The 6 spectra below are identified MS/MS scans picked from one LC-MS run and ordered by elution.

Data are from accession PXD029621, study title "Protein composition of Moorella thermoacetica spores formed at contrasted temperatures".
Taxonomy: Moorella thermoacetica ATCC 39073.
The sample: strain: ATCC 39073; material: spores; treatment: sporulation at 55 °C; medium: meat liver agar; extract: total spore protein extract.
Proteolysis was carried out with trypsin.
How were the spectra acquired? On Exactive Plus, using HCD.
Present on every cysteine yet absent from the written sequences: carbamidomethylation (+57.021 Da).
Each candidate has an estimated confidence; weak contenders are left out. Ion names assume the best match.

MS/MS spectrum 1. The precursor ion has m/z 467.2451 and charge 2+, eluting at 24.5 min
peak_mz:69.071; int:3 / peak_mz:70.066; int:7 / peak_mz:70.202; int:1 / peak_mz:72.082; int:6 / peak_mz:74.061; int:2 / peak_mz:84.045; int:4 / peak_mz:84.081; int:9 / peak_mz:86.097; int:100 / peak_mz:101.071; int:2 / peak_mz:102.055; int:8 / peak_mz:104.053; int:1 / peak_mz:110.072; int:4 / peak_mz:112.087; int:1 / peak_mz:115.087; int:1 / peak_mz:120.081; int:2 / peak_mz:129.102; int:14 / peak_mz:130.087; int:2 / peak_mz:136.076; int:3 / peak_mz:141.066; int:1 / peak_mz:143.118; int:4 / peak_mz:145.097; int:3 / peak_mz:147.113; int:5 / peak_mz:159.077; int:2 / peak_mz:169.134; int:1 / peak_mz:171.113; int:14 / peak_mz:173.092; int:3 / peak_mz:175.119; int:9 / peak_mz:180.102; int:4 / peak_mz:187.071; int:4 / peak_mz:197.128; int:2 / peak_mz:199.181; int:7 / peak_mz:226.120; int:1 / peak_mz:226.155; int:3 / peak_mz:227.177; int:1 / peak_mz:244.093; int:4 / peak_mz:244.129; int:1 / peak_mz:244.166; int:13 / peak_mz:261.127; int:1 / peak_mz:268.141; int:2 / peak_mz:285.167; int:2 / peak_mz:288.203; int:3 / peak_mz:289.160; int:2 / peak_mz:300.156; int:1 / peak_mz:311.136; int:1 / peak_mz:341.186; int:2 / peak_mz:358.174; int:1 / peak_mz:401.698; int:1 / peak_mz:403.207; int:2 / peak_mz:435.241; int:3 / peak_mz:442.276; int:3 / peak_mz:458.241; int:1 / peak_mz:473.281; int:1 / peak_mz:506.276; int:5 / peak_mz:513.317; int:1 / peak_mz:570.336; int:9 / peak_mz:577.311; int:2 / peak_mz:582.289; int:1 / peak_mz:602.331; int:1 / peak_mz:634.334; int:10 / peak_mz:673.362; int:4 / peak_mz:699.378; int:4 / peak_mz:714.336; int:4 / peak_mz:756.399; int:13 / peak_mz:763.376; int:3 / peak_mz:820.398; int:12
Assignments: 84.045 [imm E-H2O]; 86.097 [imm L/I]; 102.055 [imm E]; 104.053 [imm M]; 112.087 [imm R-NH3]; 143.118 [a2]; 159.077 [internal GE-CO]; 171.113 [b2]; 175.119 [y1]; 187.071 [internal GE]; 244.093 [internal GEG]; 261.127 [internal M(ox)I]; 288.203 [y2]; 289.160 [y5++]; 300.156 [b3]; 401.698 [y8-H2O++]; 435.241 [y3]; 442.276 [y4-CH4SO]; 458.241 [prec-H2O++]; 506.276 [y4]; 513.317 [y5-CH4SO]; 570.336 [y6-CH4SO]; 577.311 [y5]; 582.289 [b7-CH4SO]; 634.334 [y6]; 699.378 [y7-CH4SO]; 756.399 [y8-CH4SO]; 763.376 [y7]; 820.398 [y8]
Top hit: IGEGAAM(ox)IR
P(correct): 0.99
Residues the ladder does not order: none

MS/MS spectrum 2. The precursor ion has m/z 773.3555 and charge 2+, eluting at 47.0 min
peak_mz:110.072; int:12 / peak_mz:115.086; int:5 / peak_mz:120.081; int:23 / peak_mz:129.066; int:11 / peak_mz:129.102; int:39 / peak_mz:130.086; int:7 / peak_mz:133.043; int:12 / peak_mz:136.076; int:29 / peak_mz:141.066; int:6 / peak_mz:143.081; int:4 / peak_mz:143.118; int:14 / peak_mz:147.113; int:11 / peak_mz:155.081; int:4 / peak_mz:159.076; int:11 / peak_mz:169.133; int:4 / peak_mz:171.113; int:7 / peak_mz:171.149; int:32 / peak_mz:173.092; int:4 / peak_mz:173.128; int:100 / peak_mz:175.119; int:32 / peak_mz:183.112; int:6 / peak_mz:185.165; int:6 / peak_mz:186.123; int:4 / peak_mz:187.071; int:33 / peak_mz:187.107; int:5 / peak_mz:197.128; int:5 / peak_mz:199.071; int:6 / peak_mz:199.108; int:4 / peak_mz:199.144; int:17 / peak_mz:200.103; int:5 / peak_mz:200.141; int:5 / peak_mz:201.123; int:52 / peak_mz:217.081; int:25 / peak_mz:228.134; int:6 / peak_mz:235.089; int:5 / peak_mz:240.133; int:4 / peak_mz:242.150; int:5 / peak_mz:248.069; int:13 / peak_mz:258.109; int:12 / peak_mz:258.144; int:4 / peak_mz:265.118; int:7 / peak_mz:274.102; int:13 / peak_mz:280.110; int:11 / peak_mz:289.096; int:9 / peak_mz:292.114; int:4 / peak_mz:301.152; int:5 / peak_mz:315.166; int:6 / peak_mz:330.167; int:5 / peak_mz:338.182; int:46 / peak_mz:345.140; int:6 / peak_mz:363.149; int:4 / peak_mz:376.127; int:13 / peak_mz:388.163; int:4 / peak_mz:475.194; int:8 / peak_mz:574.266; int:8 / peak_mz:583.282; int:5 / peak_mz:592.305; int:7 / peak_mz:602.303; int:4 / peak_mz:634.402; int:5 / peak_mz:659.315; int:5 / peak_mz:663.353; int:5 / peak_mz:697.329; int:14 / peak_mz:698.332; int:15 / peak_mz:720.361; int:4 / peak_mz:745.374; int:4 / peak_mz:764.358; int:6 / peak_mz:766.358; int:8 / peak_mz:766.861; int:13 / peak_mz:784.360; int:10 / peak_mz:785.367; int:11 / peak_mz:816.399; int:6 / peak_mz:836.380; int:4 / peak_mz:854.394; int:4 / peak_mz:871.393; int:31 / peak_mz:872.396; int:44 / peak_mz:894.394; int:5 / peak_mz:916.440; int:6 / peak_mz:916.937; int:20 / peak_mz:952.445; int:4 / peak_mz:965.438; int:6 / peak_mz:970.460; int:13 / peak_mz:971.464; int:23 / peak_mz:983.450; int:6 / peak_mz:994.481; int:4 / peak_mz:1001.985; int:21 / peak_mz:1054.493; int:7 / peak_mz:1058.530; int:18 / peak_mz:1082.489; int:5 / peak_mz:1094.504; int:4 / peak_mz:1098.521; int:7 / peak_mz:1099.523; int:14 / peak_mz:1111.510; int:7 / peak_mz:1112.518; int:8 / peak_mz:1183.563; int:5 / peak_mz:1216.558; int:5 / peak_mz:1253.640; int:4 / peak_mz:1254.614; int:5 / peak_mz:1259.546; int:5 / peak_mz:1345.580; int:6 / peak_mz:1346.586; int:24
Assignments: 120.081 [imm F]; 173.128 [a2]; 183.112 [b2-H2O]; 200.103 [internal AAG]; 201.123 [b2]; 217.081 [y2-H2O]; 235.089 [y2]; 258.109 [internal AGE]; 274.102 [y3-H2O]; 292.114 [y3]; 301.152 [internal TAAG]; 330.167 [b3]; 345.140 [y4-H2O]; 363.149 [y4]; 583.282 [b11-H2O++]; 720.361 [b6]; 764.358 [prec-H2O++]; 1094.504 [b10-H2O]; 1112.518 [b10]; 1183.563 [b11]; 1216.558 [y12]; 1254.614 [b12]; 1345.580 [y13]
Top hit: SIEDFKGSFTAAGES
P(correct): 0.99
Residues the ladder does not order: S1-I2, D4-K6, G7-T10, E14-S15

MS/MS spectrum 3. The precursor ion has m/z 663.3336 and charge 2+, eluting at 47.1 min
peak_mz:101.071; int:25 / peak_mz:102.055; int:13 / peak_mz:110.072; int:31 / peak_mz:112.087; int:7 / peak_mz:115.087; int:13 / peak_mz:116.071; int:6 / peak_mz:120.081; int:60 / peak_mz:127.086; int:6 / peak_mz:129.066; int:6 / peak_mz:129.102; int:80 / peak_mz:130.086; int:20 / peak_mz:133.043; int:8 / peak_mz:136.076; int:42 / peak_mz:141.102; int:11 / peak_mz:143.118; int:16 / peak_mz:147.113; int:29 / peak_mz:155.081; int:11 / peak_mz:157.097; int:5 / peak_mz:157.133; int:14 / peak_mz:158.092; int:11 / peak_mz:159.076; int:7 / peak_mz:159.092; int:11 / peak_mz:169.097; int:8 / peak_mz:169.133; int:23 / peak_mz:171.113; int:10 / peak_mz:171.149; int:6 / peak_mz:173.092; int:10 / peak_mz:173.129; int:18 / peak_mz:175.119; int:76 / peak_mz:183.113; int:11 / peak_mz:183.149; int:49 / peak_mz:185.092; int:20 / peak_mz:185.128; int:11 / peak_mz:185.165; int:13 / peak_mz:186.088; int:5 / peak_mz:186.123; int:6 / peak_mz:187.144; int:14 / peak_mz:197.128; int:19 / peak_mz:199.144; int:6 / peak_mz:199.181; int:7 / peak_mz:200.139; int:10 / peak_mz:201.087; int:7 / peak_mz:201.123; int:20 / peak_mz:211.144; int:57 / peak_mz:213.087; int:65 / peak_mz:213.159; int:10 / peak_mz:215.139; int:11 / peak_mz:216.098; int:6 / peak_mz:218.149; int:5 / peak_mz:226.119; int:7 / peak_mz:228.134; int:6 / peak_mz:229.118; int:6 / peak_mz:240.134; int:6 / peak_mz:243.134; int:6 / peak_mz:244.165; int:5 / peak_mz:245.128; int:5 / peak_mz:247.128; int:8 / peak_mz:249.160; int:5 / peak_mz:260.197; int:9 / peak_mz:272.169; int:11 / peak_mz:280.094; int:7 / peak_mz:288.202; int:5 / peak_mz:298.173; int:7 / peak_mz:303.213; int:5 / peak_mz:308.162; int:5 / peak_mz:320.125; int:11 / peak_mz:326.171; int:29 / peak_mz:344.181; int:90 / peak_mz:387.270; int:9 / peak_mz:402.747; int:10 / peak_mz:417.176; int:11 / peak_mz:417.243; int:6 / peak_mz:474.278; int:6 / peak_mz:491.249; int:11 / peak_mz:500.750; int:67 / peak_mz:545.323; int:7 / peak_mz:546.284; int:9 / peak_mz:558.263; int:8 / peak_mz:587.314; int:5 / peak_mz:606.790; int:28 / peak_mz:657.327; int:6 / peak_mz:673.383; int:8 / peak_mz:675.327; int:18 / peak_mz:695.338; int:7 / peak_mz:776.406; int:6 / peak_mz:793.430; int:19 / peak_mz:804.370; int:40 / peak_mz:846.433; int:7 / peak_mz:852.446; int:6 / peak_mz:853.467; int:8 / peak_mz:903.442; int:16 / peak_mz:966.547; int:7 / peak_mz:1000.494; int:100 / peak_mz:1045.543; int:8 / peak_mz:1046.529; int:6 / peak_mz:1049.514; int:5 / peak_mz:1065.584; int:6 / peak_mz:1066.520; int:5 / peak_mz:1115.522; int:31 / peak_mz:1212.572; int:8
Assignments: 102.055 [imm E]; 112.087 [imm R-NH3]; 158.092 [y1-NH3]; 175.119 [y1]; 183.149 [a2]; 211.144 [b2]; 298.173 [a3]; 308.162 [b3-H2O]; 326.171 [b3]; 417.243 [y3]; 500.750 [y8++]; 546.284 [y4]; 558.263 [y9++]; 606.790 [y10++]; 675.327 [y5]; 804.370 [y6]; 903.442 [y7]; 1000.494 [y8]; 1115.522 [y9]; 1212.572 [y10]
Top hit: LPDPVEEEIER
P(correct): 0.99
Residues the ladder does not order: I9-E10

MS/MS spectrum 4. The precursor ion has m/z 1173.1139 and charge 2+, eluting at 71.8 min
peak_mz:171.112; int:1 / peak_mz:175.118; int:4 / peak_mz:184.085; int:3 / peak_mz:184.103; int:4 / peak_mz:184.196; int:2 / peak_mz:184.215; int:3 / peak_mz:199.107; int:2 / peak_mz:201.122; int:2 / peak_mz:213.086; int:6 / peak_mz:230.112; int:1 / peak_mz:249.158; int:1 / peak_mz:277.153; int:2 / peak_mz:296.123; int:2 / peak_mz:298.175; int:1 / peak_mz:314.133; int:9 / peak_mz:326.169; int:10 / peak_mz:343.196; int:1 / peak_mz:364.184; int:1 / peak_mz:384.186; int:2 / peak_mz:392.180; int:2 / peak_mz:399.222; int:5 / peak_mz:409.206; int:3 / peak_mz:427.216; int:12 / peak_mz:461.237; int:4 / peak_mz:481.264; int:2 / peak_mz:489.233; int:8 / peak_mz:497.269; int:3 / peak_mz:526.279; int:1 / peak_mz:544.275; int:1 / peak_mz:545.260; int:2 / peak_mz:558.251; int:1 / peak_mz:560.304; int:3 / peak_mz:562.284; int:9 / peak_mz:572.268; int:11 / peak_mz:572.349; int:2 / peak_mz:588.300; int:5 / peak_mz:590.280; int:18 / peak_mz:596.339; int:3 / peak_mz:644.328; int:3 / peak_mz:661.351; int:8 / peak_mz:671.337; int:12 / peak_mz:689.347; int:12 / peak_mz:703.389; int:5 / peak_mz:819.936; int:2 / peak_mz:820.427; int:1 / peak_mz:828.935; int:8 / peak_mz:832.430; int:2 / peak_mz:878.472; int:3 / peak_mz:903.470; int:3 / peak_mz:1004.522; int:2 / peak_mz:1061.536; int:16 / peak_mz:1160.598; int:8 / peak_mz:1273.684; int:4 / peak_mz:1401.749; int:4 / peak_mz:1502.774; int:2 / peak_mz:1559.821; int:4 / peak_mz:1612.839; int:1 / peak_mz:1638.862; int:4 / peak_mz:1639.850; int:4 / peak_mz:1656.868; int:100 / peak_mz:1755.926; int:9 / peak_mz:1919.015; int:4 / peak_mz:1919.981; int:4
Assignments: 171.112 [a2]; 175.118 [y1]; 199.107 [b2]; 213.086 [internal PD]; 230.112 [internal TQ]; 249.158 [internal LY-CO]; 277.153 [internal LY]; 296.123 [b3-H2O]; 314.133 [b3]; 326.169 [internal PDL]; 343.196 [internal TQL]; 384.186 [internal PGTQ]; 392.180 [internal DLY]; 399.222 [a4]; 409.206 [b4-H2O]; 427.216 [b4]; 489.233 [internal PDLY]; 497.269 [internal PGTQL]; 562.284 [a5]; 572.268 [b5-H2O]; 572.349 [y5]; 588.300 [internal PDLYV]; 590.280 [b5]; 596.339 [internal PGTQLV]; 661.351 [a6]; 671.337 [b6-H2O]; 689.347 [b6]; 703.389 [y6]; 819.936 [y16-H2O++]; 820.427 [y16-NH3++]; 828.935 [y16++]; 832.430 [y7]; 878.472 [y17++]; 903.470 [y8]; 1004.522 [y9]; 1061.536 [y10]; 1160.598 [y11]; 1273.684 [y12]; 1401.749 [y13]; 1559.821 [y15]; 1638.862 [y16-H2O]; 1639.850 [y16-NH3]; 1656.868 [y16]; 1755.926 [y17]; 1919.015 [y18]
Top hit: TPDLYVPGTQLVGTAEMGQLVR
P(correct): 0.99
Residues the ladder does not order: T1-P2, G8-T9, G18-V21

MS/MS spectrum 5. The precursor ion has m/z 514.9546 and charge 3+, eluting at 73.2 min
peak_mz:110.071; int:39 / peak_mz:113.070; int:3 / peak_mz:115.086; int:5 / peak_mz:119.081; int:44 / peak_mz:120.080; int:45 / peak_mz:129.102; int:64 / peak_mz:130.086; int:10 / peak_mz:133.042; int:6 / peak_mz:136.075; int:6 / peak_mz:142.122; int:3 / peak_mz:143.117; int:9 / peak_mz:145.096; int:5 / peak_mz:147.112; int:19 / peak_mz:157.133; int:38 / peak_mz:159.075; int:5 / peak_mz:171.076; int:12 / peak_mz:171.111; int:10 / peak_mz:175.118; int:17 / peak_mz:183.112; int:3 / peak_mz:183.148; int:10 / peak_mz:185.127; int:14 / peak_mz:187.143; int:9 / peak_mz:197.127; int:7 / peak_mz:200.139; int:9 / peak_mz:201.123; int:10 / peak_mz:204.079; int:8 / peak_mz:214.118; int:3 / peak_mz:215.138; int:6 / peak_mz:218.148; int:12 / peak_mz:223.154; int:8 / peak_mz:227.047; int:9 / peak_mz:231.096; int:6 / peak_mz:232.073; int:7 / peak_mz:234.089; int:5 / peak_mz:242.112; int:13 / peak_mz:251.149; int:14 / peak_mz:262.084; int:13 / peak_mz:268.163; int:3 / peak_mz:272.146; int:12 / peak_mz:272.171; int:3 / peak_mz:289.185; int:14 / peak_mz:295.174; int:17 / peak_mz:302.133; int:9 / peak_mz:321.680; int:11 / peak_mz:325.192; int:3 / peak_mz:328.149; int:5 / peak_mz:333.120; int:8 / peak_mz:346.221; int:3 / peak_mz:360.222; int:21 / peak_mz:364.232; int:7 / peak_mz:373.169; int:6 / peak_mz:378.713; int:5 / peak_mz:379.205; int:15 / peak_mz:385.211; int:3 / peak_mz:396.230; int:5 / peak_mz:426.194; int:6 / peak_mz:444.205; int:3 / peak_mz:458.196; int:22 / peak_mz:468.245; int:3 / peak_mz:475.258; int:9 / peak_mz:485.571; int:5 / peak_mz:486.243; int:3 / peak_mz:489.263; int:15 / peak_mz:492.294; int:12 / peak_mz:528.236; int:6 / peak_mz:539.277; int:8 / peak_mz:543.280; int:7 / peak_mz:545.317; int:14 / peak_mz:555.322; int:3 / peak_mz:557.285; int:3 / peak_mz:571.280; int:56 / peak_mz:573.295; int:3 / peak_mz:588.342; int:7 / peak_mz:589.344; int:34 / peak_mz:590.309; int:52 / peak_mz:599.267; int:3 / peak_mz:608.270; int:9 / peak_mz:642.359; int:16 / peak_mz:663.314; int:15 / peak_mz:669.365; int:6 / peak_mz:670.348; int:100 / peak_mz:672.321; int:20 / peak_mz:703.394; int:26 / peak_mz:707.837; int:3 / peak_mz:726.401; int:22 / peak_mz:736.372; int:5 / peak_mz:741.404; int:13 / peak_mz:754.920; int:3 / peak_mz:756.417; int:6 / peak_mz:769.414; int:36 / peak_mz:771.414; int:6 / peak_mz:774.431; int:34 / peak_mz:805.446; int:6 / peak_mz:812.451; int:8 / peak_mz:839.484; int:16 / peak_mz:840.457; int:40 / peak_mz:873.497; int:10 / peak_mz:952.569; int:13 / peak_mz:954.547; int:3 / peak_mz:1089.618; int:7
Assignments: 129.102 [y1-H2O]; 130.086 [y1-NH3]; 145.096 [y3++]; 147.112 [y1]; 159.075 [a2]; 200.139 [y2-H2O]; 201.123 [y2-NH3]; 214.118 [internal AAA]; 218.148 [y2]; 289.185 [y3]; 302.133 [internal TEA]; 360.222 [y4]; 373.169 [internal TEAA]; 378.713 [y8-H2O++]; 379.205 [y8-NH3++]; 385.211 [b7++]; 458.196 [b4]; 489.263 [y5]; 571.280 [b5]; 590.309 [y6]; 670.348 [b6]; 703.394 [y7]; 756.417 [y8-H2O]; 769.414 [b7]; 774.431 [y8]; 812.451 [a8]; 840.457 [b8]; 873.497 [y9]; 954.547 [y10-H2O]
Top hit: DARDIVVALTEAAAK
P(correct): 0.99
Residues the ladder does not order: D1-D4

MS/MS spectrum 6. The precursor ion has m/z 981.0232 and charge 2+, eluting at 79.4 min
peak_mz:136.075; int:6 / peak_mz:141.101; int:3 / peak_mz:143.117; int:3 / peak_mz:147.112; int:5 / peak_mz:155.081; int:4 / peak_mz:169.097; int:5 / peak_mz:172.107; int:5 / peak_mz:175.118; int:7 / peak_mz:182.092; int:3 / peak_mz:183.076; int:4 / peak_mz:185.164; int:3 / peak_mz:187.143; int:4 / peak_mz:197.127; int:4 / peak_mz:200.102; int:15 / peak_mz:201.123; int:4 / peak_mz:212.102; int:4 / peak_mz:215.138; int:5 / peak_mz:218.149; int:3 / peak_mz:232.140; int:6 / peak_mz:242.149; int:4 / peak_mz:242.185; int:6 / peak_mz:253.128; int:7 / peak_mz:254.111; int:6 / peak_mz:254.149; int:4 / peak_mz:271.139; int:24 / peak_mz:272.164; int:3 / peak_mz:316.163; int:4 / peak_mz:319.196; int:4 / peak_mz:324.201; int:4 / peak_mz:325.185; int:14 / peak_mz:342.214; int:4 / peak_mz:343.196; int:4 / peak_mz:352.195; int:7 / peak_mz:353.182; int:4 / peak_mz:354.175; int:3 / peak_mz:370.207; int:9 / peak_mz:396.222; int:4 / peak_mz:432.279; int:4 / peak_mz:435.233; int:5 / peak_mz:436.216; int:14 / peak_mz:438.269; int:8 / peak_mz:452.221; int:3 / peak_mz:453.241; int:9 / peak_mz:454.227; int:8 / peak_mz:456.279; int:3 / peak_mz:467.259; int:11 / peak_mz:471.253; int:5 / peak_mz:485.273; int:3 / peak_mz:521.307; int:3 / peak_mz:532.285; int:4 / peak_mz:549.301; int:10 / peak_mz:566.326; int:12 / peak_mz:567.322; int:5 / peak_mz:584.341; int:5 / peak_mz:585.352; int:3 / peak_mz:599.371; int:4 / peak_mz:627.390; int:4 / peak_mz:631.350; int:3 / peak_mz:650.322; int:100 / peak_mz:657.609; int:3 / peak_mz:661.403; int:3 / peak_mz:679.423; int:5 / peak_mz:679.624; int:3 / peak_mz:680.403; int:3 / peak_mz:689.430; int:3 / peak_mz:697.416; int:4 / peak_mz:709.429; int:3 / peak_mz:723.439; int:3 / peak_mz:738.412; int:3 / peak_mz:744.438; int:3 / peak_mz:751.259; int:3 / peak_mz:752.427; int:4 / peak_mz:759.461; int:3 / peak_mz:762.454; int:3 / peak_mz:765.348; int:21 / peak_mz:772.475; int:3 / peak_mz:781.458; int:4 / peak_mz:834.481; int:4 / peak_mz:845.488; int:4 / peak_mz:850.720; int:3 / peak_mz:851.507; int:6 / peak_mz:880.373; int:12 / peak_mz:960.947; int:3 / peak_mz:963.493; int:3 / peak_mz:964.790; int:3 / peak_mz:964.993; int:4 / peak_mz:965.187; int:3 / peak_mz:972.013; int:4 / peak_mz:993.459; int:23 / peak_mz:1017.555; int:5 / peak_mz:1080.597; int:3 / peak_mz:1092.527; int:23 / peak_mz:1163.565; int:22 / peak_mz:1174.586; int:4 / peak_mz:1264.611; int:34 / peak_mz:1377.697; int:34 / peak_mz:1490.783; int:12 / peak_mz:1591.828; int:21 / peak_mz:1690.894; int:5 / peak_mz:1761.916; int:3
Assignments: 136.075 [imm Y]; 172.107 [a2]; 175.118 [y1]; 182.092 [b2-H2O]; 183.076 [b2-NH3]; 187.143 [internal TI-CO]; 197.127 [internal TI-H2O]; 200.102 [b2]; 201.123 [internal VT]; 215.138 [internal TI]; 232.140 [y2]; 242.149 [internal AAV]; 253.128 [b3-H2O]; 254.111 [b3-NH3]; 271.139 [b3]; 342.214 [a4]; 343.196 [internal AAVT]; 352.195 [b4-H2O]; 353.182 [b4-NH3]; 370.207 [b4]; 452.221 [y4]; 453.241 [b5-H2O]; 454.227 [b5-NH3]; 471.253 [b5]; 566.326 [b6-H2O]; 584.341 [b6]; 650.322 [y6]; 697.416 [b7]; 765.348 [y7]; 880.373 [y8]; 972.013 [prec-H2O++]; 993.459 [y9]; 1092.527 [y10]; 1163.565 [y11]; 1264.611 [y12]; 1377.697 [y13]; 1490.783 [y14]; 1591.828 [y15]; 1690.894 [y16]; 1761.916 [y17]
Top hit: QAAVTILTAVLDDPTGYGR
P(correct): 0.99
Residues the ladder does not order: Q1-A2, P14-T15, G16-Y17